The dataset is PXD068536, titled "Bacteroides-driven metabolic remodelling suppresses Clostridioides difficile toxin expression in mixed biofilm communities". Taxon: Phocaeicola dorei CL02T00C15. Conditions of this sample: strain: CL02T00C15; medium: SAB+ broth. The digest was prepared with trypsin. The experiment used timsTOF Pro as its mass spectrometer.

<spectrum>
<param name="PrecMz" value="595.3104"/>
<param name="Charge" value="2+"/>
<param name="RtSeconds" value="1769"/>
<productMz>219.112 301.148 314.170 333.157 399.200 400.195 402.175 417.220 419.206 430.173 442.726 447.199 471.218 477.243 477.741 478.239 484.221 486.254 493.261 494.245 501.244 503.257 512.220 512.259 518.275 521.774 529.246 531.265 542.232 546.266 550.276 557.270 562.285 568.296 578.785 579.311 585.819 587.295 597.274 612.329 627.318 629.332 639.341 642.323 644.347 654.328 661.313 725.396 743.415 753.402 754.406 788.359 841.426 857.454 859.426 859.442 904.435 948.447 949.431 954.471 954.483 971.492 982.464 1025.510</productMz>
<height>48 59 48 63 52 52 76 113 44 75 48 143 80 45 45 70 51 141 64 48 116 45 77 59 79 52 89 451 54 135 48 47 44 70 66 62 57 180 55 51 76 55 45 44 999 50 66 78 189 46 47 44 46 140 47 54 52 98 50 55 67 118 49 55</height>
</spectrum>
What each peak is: y3 (417.220); y4 (531.265); y5 (644.347); y6 (743.415); y7 (857.454); y8 (971.492); y8++ (486.254); y9++ (521.774); b2 (219.112); b3 (333.157); b4 (447.199); b5 (546.266); y3-NH3 (400.195); y5-NH3 (627.318); y8-NH3 (954.471); y8-NH3++ (477.741); y9-NH3 (1025.510); b4-NH3 (430.173); b5-NH3 (529.246); b6-NH3 (642.323); a4 (419.206); a5 (518.275); internal ANNV (399.200)
Plausible peptides:
1. FANNVLNQNR: 0.99
PTMs: none; Molecular formula: C50H80N18O16; Calculated monoisotopic mass: 1188.6000 Da; Precursor mass error: +5.3 ppm; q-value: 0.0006; Residues the ladder does not order: Q8-R10